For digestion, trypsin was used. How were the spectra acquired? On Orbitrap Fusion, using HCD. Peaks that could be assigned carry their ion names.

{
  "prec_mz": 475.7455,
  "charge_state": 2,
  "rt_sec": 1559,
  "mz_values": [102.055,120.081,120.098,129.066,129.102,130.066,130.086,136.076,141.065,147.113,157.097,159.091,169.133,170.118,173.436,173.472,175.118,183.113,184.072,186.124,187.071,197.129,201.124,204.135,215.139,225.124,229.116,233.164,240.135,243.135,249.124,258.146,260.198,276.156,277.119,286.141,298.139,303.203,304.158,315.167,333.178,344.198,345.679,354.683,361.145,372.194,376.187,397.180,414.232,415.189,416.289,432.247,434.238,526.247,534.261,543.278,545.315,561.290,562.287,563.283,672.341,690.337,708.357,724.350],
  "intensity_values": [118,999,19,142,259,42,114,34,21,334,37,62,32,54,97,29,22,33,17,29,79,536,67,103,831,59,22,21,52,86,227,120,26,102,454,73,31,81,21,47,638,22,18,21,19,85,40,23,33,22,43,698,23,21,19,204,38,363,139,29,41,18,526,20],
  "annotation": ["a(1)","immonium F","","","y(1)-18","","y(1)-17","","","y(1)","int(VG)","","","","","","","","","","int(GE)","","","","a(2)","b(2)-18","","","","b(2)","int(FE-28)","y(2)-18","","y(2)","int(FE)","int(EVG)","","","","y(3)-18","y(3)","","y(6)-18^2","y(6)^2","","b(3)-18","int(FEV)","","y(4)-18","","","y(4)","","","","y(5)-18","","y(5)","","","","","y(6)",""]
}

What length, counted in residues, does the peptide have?
Length: 8 residues.

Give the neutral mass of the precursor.
The neutral mass is 949.476 Da, from (m/z − 1.00728) × 2.

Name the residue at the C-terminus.
Lysine, written K.

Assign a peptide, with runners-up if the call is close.
- EIFEVGEK - 99%

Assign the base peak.
The signal at m/z 120.081 corresponds to immonium F, namely the immonium ion of phenylalanine.

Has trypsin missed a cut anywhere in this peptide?
None were missed.